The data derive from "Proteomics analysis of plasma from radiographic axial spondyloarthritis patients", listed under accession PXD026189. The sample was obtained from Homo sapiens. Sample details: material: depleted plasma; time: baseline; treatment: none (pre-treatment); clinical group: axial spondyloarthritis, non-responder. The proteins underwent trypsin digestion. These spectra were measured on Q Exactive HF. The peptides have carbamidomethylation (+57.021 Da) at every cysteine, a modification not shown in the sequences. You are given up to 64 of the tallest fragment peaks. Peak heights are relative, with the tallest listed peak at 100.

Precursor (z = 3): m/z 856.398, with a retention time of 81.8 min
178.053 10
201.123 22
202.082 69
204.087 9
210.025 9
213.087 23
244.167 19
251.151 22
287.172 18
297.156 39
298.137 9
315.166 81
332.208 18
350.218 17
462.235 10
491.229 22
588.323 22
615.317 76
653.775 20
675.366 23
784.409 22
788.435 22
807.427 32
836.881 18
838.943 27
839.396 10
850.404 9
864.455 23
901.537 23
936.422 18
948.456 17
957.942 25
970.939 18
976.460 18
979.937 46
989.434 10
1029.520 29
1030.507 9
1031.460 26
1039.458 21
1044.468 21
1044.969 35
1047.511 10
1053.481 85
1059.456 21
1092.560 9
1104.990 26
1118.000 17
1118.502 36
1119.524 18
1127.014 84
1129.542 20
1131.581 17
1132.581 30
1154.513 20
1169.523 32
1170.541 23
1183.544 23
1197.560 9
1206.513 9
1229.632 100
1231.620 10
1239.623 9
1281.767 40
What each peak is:
976.460  y9
1047.511  y10 +A
836.881  y15 2+
936.422  y17 2+ +AQ
979.937  y18 2+ +S
1053.481  y19 2+ +F
1127.014  y20 2+ +F
1183.544  y21 2+ +L
202.082  b2 +NS
315.166  b3 +L
462.235  b4 +F
970.939  y18-H2O 2+
1044.468  y19-H2O 2+
1044.969  y19-NH3 2+
1118.000  y20-H2O 2+
1118.502  y20-NH3 2+
297.156  b3-H2O
298.137  b3-NH3
287.172  a3
850.404  precursor-H2O 3+
Sequences that fit:
1. NSLFFSAQPFEITASTNNEGNLK, carrying a potassium ion in place of a proton (+37.956 Da) at an undetermined site: 0.40
Observed mass: 2566.172 Da